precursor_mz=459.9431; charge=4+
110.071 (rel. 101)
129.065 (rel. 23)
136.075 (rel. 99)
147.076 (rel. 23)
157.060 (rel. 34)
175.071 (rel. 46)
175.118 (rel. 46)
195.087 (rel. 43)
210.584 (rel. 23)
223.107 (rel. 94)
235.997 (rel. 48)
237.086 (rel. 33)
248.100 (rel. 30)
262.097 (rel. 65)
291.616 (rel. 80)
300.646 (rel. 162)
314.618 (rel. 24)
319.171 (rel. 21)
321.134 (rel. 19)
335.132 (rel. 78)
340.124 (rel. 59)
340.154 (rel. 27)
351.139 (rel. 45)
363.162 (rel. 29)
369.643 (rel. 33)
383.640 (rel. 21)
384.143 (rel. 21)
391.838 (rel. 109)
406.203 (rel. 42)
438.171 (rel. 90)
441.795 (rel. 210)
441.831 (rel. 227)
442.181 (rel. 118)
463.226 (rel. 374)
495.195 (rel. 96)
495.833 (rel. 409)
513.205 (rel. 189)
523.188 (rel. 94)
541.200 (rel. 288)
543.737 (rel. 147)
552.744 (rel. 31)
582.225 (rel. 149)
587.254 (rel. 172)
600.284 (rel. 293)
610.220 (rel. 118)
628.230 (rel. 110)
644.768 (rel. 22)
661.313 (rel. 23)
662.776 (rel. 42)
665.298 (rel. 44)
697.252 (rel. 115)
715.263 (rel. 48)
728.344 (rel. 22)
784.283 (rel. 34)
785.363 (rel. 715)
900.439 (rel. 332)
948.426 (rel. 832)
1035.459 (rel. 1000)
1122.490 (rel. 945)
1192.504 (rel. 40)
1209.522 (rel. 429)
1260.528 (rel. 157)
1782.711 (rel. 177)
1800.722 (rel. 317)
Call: HGSSSGS(+27.99)SSSYGQHGSGSR
Estimated probability: 85%
Modified residues: formylation on S7 | Chemical formula: C70H105N27O32 | Explained intensity: 63% | Bond coverage: 13 of 18 | Protein: Hornerin (HRNR, Q86YZ3) | Species: Homo sapiens
Marked peaks: 1035.459 y10 | 1122.490 y11 | 948.426 y9 | 785.363 y8 | 1209.522 y12 | 463.226 y5 | 600.284 y6 | 513.205 b6 | 300.646 y6 2+ | 610.220 b7-H2O | 697.252 b8-H2O | 628.230 b7 | 110.071 immonium H | 136.075 immonium Y | 495.195 b6-H2O | 438.171 b5-H2O | 715.263 b8 | 175.071 int. SS | 175.118 y1 | 351.139 b4-H2O | 195.087 b2 | 662.776 y13 2+ | 406.203 y4 | 1192.504 y12-NH3 | 784.283 b9-H2O | 157.060 int. SS-H2O | 552.744 y11-H2O 2+ | 248.100 b6-H2O 2+ | 314.618 b7 2+ | 147.076 int. SS-CO | 728.344 y7 | 319.171 y3

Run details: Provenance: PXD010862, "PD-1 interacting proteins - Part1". The sample was sourced from Mus musculus. The study identifies proteins interacting with the coinhibitory receptor PD-1 in primary mouse CD4+ effector T cells by affinity purification of endogenously Twin-Strep-tagged PD-1 followed by mass spectrometry. Cells from PD-1-OST knock-in mice and from wild-type control mice were left unstimulated or treated with pervanadate for 2, 5 or 15 min, in three independent biological replicates. Short-term expanded CD4+ T cells were lysed in n-dodecyl-β-maltoside buffer. Affinity purification was on Strep-Tactin beads with D-biotin elution, then tryptic digestion. Analysis was on an Orbitrap Fusion Lumos using DDA HCD for the spectral library and SWATH-MS for quantification. The sample: material: CD4+ effector T cells; extract: Strep-Tactin affinity purification of PD-1 complexes. Peptides were generated by digestion with trypsin. The data come from Orbitrap Fusion Lumos. These are deconvoluted peaks, so an ion of higher charge, the precursor included, can appear at its 1+ m/z.